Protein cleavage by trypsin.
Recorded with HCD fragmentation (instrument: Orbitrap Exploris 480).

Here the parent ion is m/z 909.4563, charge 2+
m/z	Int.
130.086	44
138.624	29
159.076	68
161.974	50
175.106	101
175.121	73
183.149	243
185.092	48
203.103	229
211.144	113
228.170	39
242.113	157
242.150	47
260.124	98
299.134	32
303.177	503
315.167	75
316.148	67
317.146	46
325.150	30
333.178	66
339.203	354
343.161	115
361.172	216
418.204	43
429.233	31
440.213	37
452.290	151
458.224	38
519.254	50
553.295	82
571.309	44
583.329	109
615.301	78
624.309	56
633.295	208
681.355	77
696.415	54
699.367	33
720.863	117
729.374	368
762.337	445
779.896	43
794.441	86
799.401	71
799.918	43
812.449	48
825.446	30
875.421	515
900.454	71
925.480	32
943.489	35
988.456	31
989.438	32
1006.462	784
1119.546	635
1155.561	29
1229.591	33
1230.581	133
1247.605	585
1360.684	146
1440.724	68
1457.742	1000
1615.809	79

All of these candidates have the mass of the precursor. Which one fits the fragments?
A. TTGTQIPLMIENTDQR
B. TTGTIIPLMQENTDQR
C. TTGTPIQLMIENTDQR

Result: C, TTGTPIQLMIENTDQR. Count of matched b and y ions: 19 for A, 13 for B and 24 for C.

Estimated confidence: confident, 99%
Fragment matches: 159.076 [int. TG] | 175.106 [a2] | 175.121 [y1] | 183.149 [int. PI-CO] | 185.092 [b2-H2O] | 203.103 [b2] | 211.144 [int. PI] | 242.113 [b3-H2O] | 242.150 [int. IQ] | 260.124 [b3] | 303.177 [y2] | 333.178 [a4] | 339.203 [int. PIQ] | 343.161 [b4-H2O] | 361.172 [b4] | 418.204 [y3] | 440.213 [b5-H2O] | 452.290 [int. PIQL] | 458.224 [b5] | 519.254 [y4] | 553.295 [b6-H2O] | 571.309 [b6] | 583.329 [int. PIQLM] | 615.301 [y10-H2O++] | 624.309 [y10++] | 633.295 [y5] | 681.355 [b7-H2O] | 696.415 [int. PIQLMI] | 699.367 [b7] | 720.863 [y12-NH3++] | 729.374 [y12++] | 762.337 [y6] | 779.896 [y13++] | 794.441 [b8-H2O] | 799.401 [y14-H2O++] | 812.449 [b8] | 875.421 [y7] | 900.454 [precursor-H2O++] | 925.480 [b9-H2O] | 943.489 [b9] | 988.456 [y8-H2O] | 989.438 [y8-NH3] | 1006.462 [y8] | 1119.546 [y9] | 1229.591 [y10-H2O] | 1230.581 [y10-NH3] | 1247.605 [y10] | 1360.684 [y11] | 1440.724 [y12-NH3] | 1457.742 [y12] | 1615.809 [y14]